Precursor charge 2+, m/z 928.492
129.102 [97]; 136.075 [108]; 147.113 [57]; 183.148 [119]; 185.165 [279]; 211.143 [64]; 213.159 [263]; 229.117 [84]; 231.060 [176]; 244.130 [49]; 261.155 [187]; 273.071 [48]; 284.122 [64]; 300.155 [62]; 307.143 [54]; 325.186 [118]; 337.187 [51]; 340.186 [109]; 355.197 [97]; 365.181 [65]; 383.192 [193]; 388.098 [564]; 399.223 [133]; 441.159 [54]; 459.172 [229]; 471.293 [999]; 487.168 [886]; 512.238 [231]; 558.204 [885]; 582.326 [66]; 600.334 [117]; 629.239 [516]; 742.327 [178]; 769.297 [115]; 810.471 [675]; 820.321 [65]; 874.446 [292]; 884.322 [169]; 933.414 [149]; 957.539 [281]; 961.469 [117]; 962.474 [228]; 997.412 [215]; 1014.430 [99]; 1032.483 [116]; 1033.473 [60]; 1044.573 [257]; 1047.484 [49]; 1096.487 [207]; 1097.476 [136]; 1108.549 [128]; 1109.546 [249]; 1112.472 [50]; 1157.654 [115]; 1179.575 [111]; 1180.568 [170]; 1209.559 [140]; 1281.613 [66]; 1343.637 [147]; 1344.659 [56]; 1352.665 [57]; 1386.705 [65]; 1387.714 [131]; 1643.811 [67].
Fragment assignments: y1 +K (147.113), y2 +N (261.155), y4 +PL (471.293), y5 +E (600.334), y7 +PL (810.471), y8 +F (957.539), y9 +S (1044.573), y10 +L (1157.654), y15 (1643.811), b2 +VL (213.159), b4 +AD (399.223), y1-H2O (129.102), y2-NH3 (244.130), y5-H2O (582.326), a2 (185.165), LAD internal (300.155), PLN internal (325.186), PLE internal (340.186)
Potential peptides:
- VLADANDLSFPLEPLNK - confident, 99%
Formula: C84H134N20O27
Theoretical neutral mass: 1854.9727 Da
Matched intensity: 33%
Bonds covered: 10 of 16
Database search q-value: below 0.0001
Measured neutral mass: 1854.969 Da
Stretches of unproven order: V1-L2, A3-D4, A5-D7, P11-L12, P14-L15

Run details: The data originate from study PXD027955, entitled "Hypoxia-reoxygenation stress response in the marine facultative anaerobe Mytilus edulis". The sample was obtained from Mytilus edulis. Sample details: material: digestive gland mitochondria; extract: phosphoprotein enrichment; treatment: normoxic control. Peptides were generated by digestion with trypsin. Data were collected on Q Exactive.